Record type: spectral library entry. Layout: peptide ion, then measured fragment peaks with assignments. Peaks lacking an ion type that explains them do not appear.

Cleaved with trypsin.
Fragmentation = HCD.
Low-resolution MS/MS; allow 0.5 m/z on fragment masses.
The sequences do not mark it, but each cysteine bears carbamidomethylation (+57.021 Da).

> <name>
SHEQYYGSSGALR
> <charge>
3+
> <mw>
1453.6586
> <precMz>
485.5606
| Peak | Mass | I(rel) % | label |
| --- | --- | --- | --- |
| 1 | 136.1 | 100 | immonium Y |
| 2 | 175.0 | 20 | y1+ |
| 3 | 178.0 | 23 | b3++ |
| 4 | 197.0 | 4 | a2+ |
| 5 | 225.1 | 25 | b2+ |
| 6 | 288.1 | 6 | y2+ |
| 7 | 354.1 | 19 | b3+ |
| 8 | 416.2 | 14 | y4+ |
| 9 | 417.2 | 5 | y4+ iso1 |
| 10 | 482.2 | 23 | b4+ |
| 11 | 503.3 | 22 | y5+ |
| 12 | 590.3 | 17 | y6+ |
| 13 | 629.3 | 8 | y7-H2O+ |
| 14 | 645.2 | 19 | b5+ |
| 15 | 647.2 | 37 | y7+ |
| 16 | 810.3 | 5 | y8+ |
$$$$
Chance of being right: 99%

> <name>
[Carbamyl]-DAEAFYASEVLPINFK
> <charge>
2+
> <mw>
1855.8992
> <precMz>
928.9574
| Peak | Mass | I(rel) % | label |
| --- | --- | --- | --- |
| 1 | 147.0 | 18 | y1+ |
| 2 | 159.0 | 13 | b1+ |
| 3 | 230.0 | 21 | b2+ |
| 4 | 294.2 | 11 | y2+ |
| 5 | 331.1 | 10 | a3+ |
| 6 | 359.1 | 89 | b3+ |
| 7 | 408.1 | 35 | y3+ |
| 8 | 409.0 | 8 | y3+ iso1 |
| 9 | 412.0 | 8 | b4-H2O+ |
| 10 | 430.1 | 100 | b4+ |
| 11 | 577.2 | 30 | b5+ |
| 12 | 600.2 | 6 | y5-H2O+ |
| 13 | 601.3 | 16 | y5-NH3+ |
| 14 | 618.3 | 86 | y5+ |
| 15 | 619.3 | 8 | y5+ iso1 |
| 16 | 731.4 | 19 | y6+ |
| 17 | 740.3 | 13 | b6+ |
| 18 | 811.2 | 9 | b7+ |
| 19 | 1046.5 | 14 | y9+ |
| 20 | 1117.5 | 15 | y10+ |
| 21 | 1280.6 | 18 | y11+ |
$$$$
Chance of being right: 90%